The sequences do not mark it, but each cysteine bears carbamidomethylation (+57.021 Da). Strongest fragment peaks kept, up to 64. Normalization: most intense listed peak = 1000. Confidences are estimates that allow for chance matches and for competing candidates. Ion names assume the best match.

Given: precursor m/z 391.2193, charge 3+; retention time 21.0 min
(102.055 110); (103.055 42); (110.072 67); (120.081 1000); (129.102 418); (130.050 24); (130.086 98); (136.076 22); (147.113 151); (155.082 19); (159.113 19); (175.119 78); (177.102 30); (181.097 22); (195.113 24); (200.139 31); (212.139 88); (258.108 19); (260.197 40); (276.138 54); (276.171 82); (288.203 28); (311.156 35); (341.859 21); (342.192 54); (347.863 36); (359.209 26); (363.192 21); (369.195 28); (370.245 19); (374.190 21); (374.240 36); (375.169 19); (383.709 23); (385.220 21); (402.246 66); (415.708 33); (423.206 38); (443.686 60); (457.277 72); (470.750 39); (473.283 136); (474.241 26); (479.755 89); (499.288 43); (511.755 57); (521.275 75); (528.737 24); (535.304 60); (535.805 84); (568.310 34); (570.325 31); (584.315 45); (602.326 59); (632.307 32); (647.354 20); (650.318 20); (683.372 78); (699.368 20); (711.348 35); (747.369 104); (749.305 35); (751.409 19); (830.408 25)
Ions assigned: y1 at 175.119 | y2 at 288.203 | y3 at 402.246 | y4 at 473.283 | y5 at 602.326 | b3 at 370.245 | b4 at 499.288 | b5 at 570.325 | b6 at 699.368 | y5-H2O at 584.315 | prec-H2O³⁺ at 385.220 | imm(E) at 102.055
Best candidate: KLQEAEANLR (0.90)
Molecular formula: C49H86N16O17
Calculated monoisotopic mass: 1170.6357 Da
Intensity explained: 15%
Cleavages seen: 7 of 9
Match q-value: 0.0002
Organism: Mus musculus
Precursor neutral mass: 1170.636 Da
Order not shown by the fragments: K1-Q3
Looks chimeric with: FKM(+15.99)PEM(+15.99)NIK, charge 3, m/z 390.53; its peaks: y1 at 147.113 | y2 at 260.197 | b2 at 276.171 | y3 at 374.240 | b3 at 423.206 | y4 at 521.275 | y5 at 650.318 | y6 at 747.369

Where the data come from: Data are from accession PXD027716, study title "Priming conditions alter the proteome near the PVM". Species sampled: Mus musculus. Sample conditions: strain: T. gondii ME49 expressing GFP and luciferase; material: bone marrow-derived dendritic cells; treatment: Toxoplasma gondii infection; time: 2 h post-infection. Protein cleavage by trypsin. Which instrument and fragmentation? Q Exactive HF and HCD.